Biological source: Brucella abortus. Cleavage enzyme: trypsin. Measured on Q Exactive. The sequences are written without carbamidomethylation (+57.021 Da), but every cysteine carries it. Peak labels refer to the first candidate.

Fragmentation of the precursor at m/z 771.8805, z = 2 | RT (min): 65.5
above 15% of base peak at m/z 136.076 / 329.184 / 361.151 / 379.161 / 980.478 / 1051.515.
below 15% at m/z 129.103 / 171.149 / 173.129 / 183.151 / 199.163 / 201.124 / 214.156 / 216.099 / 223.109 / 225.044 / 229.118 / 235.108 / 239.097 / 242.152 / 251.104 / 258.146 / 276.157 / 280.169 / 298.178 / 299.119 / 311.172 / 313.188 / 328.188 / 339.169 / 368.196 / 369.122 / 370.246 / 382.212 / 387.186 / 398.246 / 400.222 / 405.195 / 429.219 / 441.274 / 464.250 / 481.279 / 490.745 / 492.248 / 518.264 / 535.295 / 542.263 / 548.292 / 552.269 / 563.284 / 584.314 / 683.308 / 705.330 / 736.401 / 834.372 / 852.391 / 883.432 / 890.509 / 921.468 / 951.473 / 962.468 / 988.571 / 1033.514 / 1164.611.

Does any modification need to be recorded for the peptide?
None to report.

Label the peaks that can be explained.
y2+ +EK 276.16
y3+ +E 405.20
y4+ +F 552.27
y5+ +M 683.31
y7+ +LS 883.43
y8+ +P 980.48
y8++ 490.75
y9+ +A 1051.52
y10+ +L 1164.61
b2+ +YS 251.10
b3+ +Q 379.16
b4+ +L 492.25
b5+ +A 563.28
y1-H2O+ 129.10
y2-H2O+ 258.15
y3-H2O+ 387.19
y8-H2O+ 962.47
y9-H2O+ 1033.51
b3-H2O+ 361.15
a2+ 223.11
a4+ 464.25
internal LS-CO 173.13
internal LS 201.12
internal QL-CO 214.16
internal SQ 216.10
internal QL 242.15
internal PLS-H2O 280.17
internal PLS 298.18
internal SQL-H2O 311.17
internal QLA 313.19
internal SQL 329.18
internal SQLA 400.22
internal PLSM 429.22
internal PLSMFE 705.33
immonium Y 136.08

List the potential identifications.
YSQLAPLSMFEEK [99%]